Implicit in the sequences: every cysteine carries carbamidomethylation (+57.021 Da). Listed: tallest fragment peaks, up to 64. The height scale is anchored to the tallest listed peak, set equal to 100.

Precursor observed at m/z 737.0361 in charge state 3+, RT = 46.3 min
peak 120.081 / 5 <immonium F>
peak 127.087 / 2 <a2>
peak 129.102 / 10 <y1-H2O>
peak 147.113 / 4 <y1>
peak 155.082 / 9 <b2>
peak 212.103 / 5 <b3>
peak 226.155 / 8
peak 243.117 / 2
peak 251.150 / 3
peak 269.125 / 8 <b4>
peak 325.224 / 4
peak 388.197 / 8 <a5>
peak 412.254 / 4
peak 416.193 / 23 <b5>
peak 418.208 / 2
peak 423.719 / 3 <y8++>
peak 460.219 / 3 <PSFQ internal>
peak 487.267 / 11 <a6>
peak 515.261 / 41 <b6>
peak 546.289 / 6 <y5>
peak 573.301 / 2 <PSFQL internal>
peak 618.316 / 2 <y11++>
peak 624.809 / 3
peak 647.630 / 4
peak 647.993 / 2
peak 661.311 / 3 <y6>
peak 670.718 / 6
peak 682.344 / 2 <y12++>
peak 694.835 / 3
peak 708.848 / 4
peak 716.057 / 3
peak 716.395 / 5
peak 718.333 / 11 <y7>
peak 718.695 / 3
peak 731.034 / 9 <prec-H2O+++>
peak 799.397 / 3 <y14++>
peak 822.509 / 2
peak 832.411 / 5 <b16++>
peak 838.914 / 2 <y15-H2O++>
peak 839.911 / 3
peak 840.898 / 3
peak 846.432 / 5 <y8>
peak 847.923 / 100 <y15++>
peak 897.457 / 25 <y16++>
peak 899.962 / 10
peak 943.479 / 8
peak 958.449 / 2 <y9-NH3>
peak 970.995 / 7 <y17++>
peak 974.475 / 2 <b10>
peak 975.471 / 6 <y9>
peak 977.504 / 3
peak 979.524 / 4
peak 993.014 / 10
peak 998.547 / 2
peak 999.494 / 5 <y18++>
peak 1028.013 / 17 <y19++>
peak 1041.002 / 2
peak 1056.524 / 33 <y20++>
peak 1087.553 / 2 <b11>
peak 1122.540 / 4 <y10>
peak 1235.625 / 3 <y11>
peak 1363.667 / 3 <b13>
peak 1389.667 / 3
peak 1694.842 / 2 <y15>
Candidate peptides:
1. PGGGFVPSFQLFEKGDVNGEK	99%
PTMs: none | Elemental formula: C101H149N25O31

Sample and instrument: The technique used to fragment the peptides was HCD. Material: synthetic peptides.